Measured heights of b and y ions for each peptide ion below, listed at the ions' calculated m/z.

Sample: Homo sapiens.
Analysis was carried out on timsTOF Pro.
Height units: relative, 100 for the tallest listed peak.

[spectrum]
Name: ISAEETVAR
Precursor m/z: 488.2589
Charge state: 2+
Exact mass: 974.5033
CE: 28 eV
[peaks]
246.156;20 y2
345.224;36 y3
401.203;31 b4
446.272;51 y4
575.315;49 y5
704.357;64 y6
730.362;20 b7
775.394;100 y7
862.427;33 y8

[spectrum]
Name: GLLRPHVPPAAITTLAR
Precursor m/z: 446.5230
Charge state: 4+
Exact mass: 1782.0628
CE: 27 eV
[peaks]
246.156;31 y2
337.708;16 b6^2
359.240;26 y3
387.243;100 b7^2
435.769;37 b8^2
440.298;33 b4
460.288;87 y4
484.295;32 b9^2
519.814;32 b10^2
555.333;27 b11^2
555.338;21 y11^2
561.336;45 y5
674.410;41 b6
674.420;29 y6
773.478;59 b7

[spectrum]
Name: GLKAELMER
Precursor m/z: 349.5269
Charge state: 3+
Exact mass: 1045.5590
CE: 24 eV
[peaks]
304.162;65 y2
370.245;46 b4
435.202;100 y3
499.287;49 b5
548.286;71 y4
612.372;51 b6
677.329;54 y5
748.366;32 y6

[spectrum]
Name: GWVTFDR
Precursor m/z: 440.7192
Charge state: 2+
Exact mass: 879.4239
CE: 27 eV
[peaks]
244.108;100 b2
290.146;59 y2
437.214;42 y3
444.224;19 b4
538.262;99 y4
591.293;71 b5
637.330;57 y5